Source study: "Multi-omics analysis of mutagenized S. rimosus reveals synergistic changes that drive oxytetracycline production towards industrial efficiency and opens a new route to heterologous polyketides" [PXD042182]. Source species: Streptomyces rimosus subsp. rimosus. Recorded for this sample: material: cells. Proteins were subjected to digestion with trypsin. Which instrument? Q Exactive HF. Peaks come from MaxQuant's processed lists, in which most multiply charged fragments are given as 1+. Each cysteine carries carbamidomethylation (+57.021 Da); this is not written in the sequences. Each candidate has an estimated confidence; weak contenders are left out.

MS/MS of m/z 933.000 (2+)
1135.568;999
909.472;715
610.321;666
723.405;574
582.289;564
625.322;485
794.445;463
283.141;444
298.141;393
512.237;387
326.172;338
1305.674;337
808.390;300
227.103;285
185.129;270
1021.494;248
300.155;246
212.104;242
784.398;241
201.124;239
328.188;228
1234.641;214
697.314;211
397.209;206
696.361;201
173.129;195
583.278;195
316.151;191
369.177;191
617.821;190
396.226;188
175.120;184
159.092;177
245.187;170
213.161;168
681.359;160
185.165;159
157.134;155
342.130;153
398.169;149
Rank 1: VLDPNALADPEVALDSLL
Probability: 0.99
Next best: none
Modified residues: none
Monoisotopic mass: 1863.9830 Da
Cleavages seen: 10 of 17
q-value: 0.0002
Organism: Streptomyces rimosus
Stretches of unproven order: V1-L2, P4-A6, P10-E11, L14-S16
Assignments:
1135.568;999 [b11]
909.472;715 [b9]
610.321;666 [b6]
723.405;574 [b7]
582.289;564 [int. PNALAD]
625.322;485 [int. PEVALD]
794.445;463 [b8]
283.141;444 [int. PNA]
298.141;393 [int. LDS-H2O]
512.237;387 [unassigned]
326.172;338 [int. LDP]
1305.674;337 [b13]
808.390;300 [unassigned]
227.103;285 [unassigned]
185.129;270 [unassigned]
1021.494;248 [unassigned]
300.155;246 [int. LAD]
212.104;242 [unassigned]
784.398;241 [unassigned]
201.124;239 [unassigned]
328.188;228 [b3]
1234.641;214 [b12]
697.314;211 [unassigned]
397.209;206 [int. LADP]
696.361;201 [unassigned]
173.129;195 [unassigned]
583.278;195 [unassigned]
316.151;191 [int. LDS]
369.177;191 [unassigned]
617.821;190 [unassigned]
396.226;188 [int. PNAL]
175.120;184 [unassigned]
159.092;177 [unassigned]
245.187;170 [y2]
213.161;168 [b2]
681.359;160 [unassigned]
185.165;159 [a2]
157.134;155 [unassigned]
342.130;153 [int. DPE]
398.169;149 [int. DPNA]